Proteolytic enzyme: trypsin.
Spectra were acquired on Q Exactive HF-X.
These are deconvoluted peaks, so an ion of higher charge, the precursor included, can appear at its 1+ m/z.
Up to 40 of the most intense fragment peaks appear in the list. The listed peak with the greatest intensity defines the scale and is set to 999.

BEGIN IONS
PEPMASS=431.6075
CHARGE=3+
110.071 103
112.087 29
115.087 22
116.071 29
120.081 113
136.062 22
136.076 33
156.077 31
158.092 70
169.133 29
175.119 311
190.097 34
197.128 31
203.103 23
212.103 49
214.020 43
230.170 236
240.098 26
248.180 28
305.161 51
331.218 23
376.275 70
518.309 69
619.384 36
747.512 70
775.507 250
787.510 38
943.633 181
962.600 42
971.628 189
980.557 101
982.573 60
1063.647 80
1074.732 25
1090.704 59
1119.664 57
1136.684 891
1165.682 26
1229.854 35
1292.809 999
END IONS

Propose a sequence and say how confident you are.
[TMT6plex]-TSK[TMT6plex]PVFR
Confidence: good
Runners-up: n/a

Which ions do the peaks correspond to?
175.119: y1; 518.309: y4; 962.600: y6; 331.218: b1; 775.507: b3; 971.628: b5; 158.092: y1-17; 305.161: y2-17; 747.512: a3; 943.633: a5; 1292.809: precursor; 112.087: imm. R-17; 120.081: imm. F; 230.170: intact tag

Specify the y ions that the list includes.
y1, y4 and y6.

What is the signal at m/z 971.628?
The ion observed at m/z 971.628 is b5. It represents the first 5 residues (TSKPV), charge 1+.

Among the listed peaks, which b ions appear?
b1, b3 and b5.